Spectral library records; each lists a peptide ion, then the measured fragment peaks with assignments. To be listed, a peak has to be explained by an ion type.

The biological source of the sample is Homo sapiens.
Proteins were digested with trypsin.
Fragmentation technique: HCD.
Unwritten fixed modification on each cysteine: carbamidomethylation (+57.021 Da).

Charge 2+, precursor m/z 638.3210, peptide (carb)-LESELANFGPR
add_peak(102.055, 12)[immonium E] add_peak(120.080, 14)[immonium F]
add_peak(129.102, 100)[a1] add_peak(157.097, 57)[b1]
add_peak(175.118, 8)[y1] add_peak(189.086, 6)[int(ES-CO)]
add_peak(199.071, 16)[int(ES-H2O)] add_peak(215.138, 18)[int(EL-CO)]
add_peak(217.081, 15)[int(ES)] add_peak(243.133, 13)[int(EL)]
add_peak(255.145, 15)[y2-NH3] add_peak(272.170, 14)[y2]
add_peak(286.139, 22)[b2] add_peak(312.154, 19)[int(SEL-H2O)]
add_peak(329.192, 24)[y3] add_peak(330.166, 6)[int(SEL)]
add_peak(355.160, 18)[b3-H2O] add_peak(459.231, 7)[y4-NH3]
add_peak(476.262, 14)[y4] add_peak(484.206, 7)[b4-H2O]
add_peak(590.303, 25)[y5] add_peak(661.340, 59)[y6]
add_peak(774.424, 74)[y7] add_peak(903.471, 27)[y8]
add_peak(990.497, 64)[y9] add_peak(1119.538, 27)[y10]
Conf.: secure